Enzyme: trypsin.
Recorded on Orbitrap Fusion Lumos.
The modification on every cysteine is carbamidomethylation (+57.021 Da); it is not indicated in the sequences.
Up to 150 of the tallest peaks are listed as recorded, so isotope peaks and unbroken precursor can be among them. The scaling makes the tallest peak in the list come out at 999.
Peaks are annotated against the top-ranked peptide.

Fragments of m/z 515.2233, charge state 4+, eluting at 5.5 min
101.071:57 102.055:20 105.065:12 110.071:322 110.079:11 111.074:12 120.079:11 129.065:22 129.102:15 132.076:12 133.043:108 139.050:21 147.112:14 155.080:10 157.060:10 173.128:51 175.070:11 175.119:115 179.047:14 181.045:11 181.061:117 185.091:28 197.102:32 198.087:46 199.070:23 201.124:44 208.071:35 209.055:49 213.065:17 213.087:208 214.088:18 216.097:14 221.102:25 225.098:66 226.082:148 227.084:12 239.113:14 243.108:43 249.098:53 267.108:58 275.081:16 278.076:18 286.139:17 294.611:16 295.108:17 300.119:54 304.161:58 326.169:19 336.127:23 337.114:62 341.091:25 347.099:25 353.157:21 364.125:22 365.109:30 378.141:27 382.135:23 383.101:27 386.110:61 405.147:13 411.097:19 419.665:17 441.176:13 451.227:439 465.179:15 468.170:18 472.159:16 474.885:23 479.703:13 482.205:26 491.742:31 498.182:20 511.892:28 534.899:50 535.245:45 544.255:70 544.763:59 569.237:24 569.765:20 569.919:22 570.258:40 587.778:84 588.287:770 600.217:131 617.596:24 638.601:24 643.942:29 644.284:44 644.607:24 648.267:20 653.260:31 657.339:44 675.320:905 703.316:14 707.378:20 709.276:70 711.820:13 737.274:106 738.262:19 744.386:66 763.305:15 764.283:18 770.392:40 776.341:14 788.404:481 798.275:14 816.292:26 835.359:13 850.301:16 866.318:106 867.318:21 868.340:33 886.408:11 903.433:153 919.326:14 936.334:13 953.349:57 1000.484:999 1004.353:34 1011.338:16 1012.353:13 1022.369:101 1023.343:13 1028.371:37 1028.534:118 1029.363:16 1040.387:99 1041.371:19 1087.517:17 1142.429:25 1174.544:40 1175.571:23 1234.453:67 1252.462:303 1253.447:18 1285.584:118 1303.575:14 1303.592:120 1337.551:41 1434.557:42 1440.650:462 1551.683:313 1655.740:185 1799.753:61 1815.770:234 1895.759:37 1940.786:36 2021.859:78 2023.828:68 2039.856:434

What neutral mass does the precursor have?
2056.864 Da, found by subtracting 1.00728 from the m/z and multiplying the difference by 4.

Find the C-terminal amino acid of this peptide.
Arginine (R)

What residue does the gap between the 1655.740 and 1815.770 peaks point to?
Spacing 160.030 -> cysteine (C) with carbamidomethylation, residue mass 160.031.

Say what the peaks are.
y(1) +R (175.119), y(2) +E (304.161), y(3) +F (451.227), y(4) +H (588.287), y(5) +S (675.320), y(6) +I (788.404), y(7) +D (903.433), y(8) +P (1000.484), y(9) +S (1087.517), y(10) +S (1174.544), y(10)^2+ (587.778), y(11) +E (1303.592), y(12) +H (1440.650), y(14) +SQ (1655.740), y(15) +C (1815.770), y(16)^3+ +N (643.942), b(2) +QN (243.108), y(6)-H2O (770.392), y(7)-NH3 (886.408), y(8)-H2O^2+ (491.742), y(11)-H2O (1285.584), y(12)-H2O^2+ (711.820), y(13)-NH3 (1551.683), y(13)-NH3^2+ (776.341), b(2)-H2O (225.098), b(2)-NH3 (226.082), b(3)-NH3 (386.110), b(4)-H2O (472.159), b(5)-H2O (600.217), b(6)-H2O (737.274), b(6)-NH3 (738.262), b(7)-H2O (866.318), b(8)-H2O (953.349), b(9)-H2O (1040.387), b(9)-NH3 (1041.371), b(11)-H2O (1252.462), b(11)-NH3 (1253.447), a(1) (101.071), int. SS-H2O (157.060), int. IS-CO (173.128), int. SS (175.070), int. SP (185.091), int. SQ-H2O (198.087), int. IS (201.124), int. PD (213.087), int. SQ (216.097), int. HE-CO (239.113), int. HE-H2O (249.098), int. HE (267.108), int. NC (275.081), int. SPD (300.119), int. PDI (326.169), int. SQH (353.157), E immonium (102.055), H immonium (110.071), F immonium (120.079), C(cam) immonium (133.043), H immonium isotope (111.074), int. PD isotope (214.088), b(2)-NH3 isotope (227.084), b(7)-H2O isotope (867.318)

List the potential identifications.
QNCSQHESSPDISHFER - high